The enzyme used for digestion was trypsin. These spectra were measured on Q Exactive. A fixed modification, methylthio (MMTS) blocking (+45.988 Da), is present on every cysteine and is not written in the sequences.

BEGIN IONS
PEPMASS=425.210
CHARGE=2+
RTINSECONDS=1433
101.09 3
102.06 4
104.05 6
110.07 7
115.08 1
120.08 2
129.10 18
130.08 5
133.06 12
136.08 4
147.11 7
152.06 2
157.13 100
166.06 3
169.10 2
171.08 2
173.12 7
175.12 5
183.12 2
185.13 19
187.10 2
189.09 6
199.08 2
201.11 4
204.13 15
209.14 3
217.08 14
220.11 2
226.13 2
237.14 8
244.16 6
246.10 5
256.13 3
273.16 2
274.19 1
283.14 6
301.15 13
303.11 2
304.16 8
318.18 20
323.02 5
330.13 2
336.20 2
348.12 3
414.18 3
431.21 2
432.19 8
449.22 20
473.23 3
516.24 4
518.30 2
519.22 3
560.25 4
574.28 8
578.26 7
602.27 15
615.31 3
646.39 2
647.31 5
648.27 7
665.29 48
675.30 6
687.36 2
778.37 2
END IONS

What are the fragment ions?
[(147.11, "y1 +K"), (204.13, "y2 +G"), (318.18, "y3 +N"), (449.22, "y4 +M"), (578.26, "y5 +E"), (665.29, "y6 +S"), (778.37, "y7 +L"), (185.13, "b2 +AL"), (129.10, "y1-H2O"), (301.15, "y3-NH3"), (431.21, "y4-H2O"), (432.19, "y4-NH3"), (560.25, "y5-H2O"), (648.27, "y6-NH3"), (157.13, "a2"), (244.16, "a3"), (189.09, "int(SE-CO)"), (217.08, "int(SE)"), (303.11, "int(MNG)"), (348.12, "int(SEM)"), (102.06, "E immonium"), (104.05, "M immonium")]

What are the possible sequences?
ALSEMNGK, 99%